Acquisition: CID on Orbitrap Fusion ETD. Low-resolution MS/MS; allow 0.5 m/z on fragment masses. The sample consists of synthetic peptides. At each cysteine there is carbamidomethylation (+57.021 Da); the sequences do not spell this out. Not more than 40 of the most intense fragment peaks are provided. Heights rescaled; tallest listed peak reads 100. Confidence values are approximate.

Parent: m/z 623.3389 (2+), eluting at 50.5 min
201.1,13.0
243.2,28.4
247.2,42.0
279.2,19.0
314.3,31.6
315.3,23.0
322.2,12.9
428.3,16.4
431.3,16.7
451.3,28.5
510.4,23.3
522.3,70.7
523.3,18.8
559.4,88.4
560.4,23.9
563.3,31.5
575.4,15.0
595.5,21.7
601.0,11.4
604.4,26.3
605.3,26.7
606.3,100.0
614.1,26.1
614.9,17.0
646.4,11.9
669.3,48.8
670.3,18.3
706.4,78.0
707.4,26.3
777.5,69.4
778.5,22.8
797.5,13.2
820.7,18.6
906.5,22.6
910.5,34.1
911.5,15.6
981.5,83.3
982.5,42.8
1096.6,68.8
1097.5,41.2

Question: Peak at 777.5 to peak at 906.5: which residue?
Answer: Taking the difference yields 129.0, in agreement with glutamate (E), residue mass 129.0.

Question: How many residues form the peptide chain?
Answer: Peptide length = 11 residues.

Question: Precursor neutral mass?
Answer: First m/z − 1.00728, then × 2: 1244.663 Da.

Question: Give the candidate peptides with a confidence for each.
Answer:
1. EPLEAFKLADL (99%)

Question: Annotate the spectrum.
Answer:
m/z 247.2: y2
m/z 322.2: b3-H2O
m/z 431.3: y4
m/z 451.3: b4-H2O
m/z 510.4: y9(2+)
m/z 522.3: b5-H2O
m/z 523.3: b5-H2O 13C
m/z 559.4: y5
m/z 560.4: y5 13C
m/z 669.3: b6-H2O
m/z 670.3: b6-H2O 13C
m/z 706.4: y6
m/z 707.4: y6 13C
m/z 777.5: y7
m/z 778.5: y7 13C
m/z 797.5: b7-H2O
m/z 906.5: y8
m/z 910.5: b8-H2O
m/z 981.5: b9-H2O
m/z 982.5: b9-H2O 13C
m/z 1096.6: b10-H2O
m/z 1097.5: b10-H2O 13C

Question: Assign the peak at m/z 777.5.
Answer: The peak at m/z 777.5 is y7: the last 7 residues (AFKLADL), charge 1+.

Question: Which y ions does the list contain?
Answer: y2, y4, y5, y6, y7, y8 and y9.